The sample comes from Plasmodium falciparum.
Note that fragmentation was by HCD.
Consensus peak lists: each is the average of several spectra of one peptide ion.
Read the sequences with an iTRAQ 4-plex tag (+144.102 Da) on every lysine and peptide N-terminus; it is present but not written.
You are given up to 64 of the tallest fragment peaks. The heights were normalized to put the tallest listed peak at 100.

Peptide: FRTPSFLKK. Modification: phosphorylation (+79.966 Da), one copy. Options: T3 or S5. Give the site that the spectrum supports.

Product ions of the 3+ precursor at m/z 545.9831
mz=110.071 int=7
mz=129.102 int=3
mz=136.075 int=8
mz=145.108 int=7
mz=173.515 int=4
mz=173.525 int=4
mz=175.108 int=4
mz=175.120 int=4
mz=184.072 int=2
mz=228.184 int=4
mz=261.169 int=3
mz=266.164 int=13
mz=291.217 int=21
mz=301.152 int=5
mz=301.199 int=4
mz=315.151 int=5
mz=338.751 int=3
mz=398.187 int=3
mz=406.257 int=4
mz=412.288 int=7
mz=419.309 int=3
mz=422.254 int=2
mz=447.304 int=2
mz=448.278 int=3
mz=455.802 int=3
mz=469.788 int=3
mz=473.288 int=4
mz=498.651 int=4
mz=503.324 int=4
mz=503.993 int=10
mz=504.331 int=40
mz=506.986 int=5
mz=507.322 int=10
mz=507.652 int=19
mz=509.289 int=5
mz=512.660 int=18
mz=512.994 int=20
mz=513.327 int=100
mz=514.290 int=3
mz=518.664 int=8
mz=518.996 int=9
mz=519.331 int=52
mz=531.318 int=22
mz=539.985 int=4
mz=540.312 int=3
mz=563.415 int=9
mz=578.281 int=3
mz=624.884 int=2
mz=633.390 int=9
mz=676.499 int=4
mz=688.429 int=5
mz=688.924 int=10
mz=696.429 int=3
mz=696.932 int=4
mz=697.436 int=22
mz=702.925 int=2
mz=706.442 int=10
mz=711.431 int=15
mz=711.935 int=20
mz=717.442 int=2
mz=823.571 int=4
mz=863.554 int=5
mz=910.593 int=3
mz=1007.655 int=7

Site = T3; peptide = FRT[Phospho]PSFLKK. On the basis of b3 2+ at 315.151, y6 2+ at 504.331 and y6 at 1007.655, the site that fits is T3, not S5.

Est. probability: 99%
Fragment assignments: 145.108: tag ion, 266.164: b3-H3PO4 2+, 291.217: y1, 315.151: b3 2+, 338.751: y3 2+, 398.187: b5-H2O 2+, 412.288: y4 2+, 448.278: b2, 455.802: y5 2+, 504.331: y6 2+, 513.327: precursor-H3PO4 3+, 531.318: b3-H3PO4, 539.985: precursor-H2O 3+, 540.312: precursor-NH3 3+, 563.415: y2, 676.499: y3, 717.442: PSFLK internal, 823.571: y4, 910.593: y5, 1007.655: y6